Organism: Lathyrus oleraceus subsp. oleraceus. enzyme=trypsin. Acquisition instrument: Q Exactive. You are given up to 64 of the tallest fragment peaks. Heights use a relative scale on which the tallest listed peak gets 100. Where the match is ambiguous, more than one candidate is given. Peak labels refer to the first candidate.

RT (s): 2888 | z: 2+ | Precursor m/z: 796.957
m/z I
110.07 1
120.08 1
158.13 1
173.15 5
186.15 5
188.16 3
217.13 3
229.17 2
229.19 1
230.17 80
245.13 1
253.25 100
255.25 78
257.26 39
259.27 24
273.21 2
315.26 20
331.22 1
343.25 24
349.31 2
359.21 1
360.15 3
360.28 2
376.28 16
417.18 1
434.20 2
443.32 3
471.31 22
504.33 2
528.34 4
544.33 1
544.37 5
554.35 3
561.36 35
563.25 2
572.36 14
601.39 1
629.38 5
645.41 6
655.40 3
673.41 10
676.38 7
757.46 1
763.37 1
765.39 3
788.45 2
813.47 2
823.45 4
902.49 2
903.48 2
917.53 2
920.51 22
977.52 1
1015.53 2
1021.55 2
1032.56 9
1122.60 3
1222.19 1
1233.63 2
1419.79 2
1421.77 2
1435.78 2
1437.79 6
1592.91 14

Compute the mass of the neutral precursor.
Taking the proton mass 1.00728 off the m/z and then multiplying by 2 gives 1591.899 Da.

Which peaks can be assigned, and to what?
376.28 [y1 +K(+229.16)] | 504.33 [y2 +Q] | 561.36 [y3 +G] | 676.38 [y4 +D] | 823.45 [y5 +F] | 920.51 [y6 +P] | 1021.55 [y7 +T] | 1122.60 [y8 +T] | 343.25 [b1 +(+229.16)-I] | 471.31 [b2 +Q] | 572.36 [b3 +T] | 673.41 [b4 +T] | 917.53 [b6 +PF] | 1032.56 [b7 +D] | 544.33 [y3-NH3] | 902.49 [y6-H2O] | 903.48 [y6-NH3] | 1233.63 [y9-NH3] | 554.35 [b3-H2O] | 655.40 [b4-H2O] | 1015.53 [b7-NH3] | 315.26 [a1] | 443.32 [a2] | 544.37 [a3] | 645.41 [a4] | 788.45 [precursor-NH3 2+] | 1592.91 [precursor] | 360.15 [internal-PFD] | 417.18 [internal-PFDG] | 120.08 [F immonium] | 230.17 [cleaved tag]

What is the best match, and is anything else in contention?
(+229.16)-IQTTPFDGQK(+229.16)
Assignment confidence: very high

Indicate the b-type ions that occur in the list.
b1, b2, b3, b4, b6 and b7.